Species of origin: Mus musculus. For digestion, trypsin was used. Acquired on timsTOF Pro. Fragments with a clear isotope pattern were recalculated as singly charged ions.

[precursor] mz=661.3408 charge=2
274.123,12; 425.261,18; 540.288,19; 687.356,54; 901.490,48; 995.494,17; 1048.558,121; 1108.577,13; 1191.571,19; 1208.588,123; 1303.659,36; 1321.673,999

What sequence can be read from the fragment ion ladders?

The neutral mass calculated from the precursor m/z 661.3408 and charge 2+ is 1320.667 Da.

Series: y; read from: C-terminus; start: water plus a proton (19.018):
y 425.261: +406.243 = a gap that this step does not resolve
y 540.288: +115.027 = D
y 687.356: +147.068 = F
y 901.490: +214.134 = perhaps L/I + T (order unknown)
y 1048.558: +147.068 = F
y 1208.588: +160.030 = C(+57.02)
Difference between MH+ and the last y ion: 113.09 = L/I

Partial sequence: LC[Carbamidomethyl]F{214.134}FD{406.243}. Any L could be I.

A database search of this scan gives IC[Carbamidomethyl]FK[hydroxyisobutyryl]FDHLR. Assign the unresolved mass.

- K[hydroxyisobutyryl]: calculated 214.132, observed 214.134
- HLR: calculated 406.244, observed 406.243
Total: 1320.665 Da calculated, 1320.667 Da from the precursor.

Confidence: probable
Fragment ions: 274.123 b2, 425.261 y3, 540.288 y4, 687.356 y5, 901.490 y6, 1048.558 y7, 1191.571 y8-NH3, 1208.588 y8, 1321.673 p